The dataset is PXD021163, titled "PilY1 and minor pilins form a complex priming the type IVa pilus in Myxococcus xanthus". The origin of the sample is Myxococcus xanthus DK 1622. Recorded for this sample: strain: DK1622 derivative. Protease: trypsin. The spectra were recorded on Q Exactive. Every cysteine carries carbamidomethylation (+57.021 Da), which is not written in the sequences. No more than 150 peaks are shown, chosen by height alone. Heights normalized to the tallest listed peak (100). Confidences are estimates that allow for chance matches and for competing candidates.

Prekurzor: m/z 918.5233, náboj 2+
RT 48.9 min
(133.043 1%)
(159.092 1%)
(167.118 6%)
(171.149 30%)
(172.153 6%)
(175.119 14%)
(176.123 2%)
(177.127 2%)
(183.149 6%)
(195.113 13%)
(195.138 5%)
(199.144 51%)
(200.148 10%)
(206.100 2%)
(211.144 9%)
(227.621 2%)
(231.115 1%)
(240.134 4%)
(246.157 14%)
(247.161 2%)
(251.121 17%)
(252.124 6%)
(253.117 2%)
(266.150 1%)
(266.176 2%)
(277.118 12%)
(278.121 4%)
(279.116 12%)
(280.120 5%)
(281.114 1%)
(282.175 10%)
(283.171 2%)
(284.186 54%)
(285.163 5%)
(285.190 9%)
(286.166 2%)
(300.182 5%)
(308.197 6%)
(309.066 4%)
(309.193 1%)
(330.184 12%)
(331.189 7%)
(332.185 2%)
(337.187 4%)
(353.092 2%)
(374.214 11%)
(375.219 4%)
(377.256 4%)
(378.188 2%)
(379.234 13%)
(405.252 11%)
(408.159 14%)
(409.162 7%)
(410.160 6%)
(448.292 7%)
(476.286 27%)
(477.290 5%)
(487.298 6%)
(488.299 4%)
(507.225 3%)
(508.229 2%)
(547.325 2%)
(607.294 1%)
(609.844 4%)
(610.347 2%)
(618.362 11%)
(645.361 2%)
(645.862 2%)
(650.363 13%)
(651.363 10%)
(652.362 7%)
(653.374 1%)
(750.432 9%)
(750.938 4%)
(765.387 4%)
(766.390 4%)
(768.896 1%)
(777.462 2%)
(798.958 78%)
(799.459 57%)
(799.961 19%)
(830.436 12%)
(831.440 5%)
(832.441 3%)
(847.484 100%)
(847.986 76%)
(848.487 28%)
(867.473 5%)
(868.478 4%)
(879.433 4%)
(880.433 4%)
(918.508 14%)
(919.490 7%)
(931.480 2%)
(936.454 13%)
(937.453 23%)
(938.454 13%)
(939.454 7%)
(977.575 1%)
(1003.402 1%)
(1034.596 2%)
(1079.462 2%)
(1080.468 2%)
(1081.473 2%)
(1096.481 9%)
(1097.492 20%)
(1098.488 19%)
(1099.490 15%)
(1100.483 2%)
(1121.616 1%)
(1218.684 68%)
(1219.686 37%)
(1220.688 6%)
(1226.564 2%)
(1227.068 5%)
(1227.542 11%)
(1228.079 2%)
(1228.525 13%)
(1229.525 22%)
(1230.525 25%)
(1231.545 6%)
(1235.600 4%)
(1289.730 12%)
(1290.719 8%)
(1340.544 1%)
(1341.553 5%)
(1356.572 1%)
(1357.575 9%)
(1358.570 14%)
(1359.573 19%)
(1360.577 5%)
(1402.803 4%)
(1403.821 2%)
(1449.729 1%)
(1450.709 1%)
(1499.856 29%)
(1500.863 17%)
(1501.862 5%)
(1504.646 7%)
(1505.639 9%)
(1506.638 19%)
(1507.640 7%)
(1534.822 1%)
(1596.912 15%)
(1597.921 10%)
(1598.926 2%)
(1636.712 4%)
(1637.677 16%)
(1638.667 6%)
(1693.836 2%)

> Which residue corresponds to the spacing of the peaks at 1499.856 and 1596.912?
Measured gap 97.056 versus residue mass 97.053: a match to proline (P).

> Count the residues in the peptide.
Peptide length = 19 residues.

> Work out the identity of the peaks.
175.119 is y1, 176.123 is y1 iso1, 240.134 is b3, 266.150 is internal APP, 308.197 is internal PPL, 309.193 is a4, 337.187 is b4, 379.234 is internal PPLA, 405.252 is internal PPPL, 476.286 is internal PPPLA, 477.290 is internal PPPLA iso1, 547.325 is b6, 609.844 is y12++, 610.347 is y12++ iso1, 618.362 is b7, 645.361 is y13++, 645.862 is y13++ iso1, 750.432 is y15++, 750.938 is y15++ iso1, 777.462 is y7, 798.958 is y16++, 799.459 is y16++ iso1, 799.961 is y16++ iso2, 847.484 is y17++, 847.986 is y17++ iso1, 848.487 is y17++ iso2, 977.575 is y9, 1034.596 is y10, 1218.684 is y12, 1219.686 is y12 iso1, 1220.688 is y12 iso2, 1289.730 is y13, 1402.803 is y14, 1499.856 is y15, 1500.863 is y15 iso1, 1501.862 is y15 iso2, 1596.912 is y16, 1597.921 is y16 iso1, 1598.926 is y16 iso2

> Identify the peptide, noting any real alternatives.
AAPPPLAPSGTVVAVAYVR
P(correct): 99%

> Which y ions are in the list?
y1, y7, y9, y10, y12, y13, y14, y15, y16 and y17.

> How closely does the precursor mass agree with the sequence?
The deviation from the calculated m/z of 918.5225 is +0.8 ppm.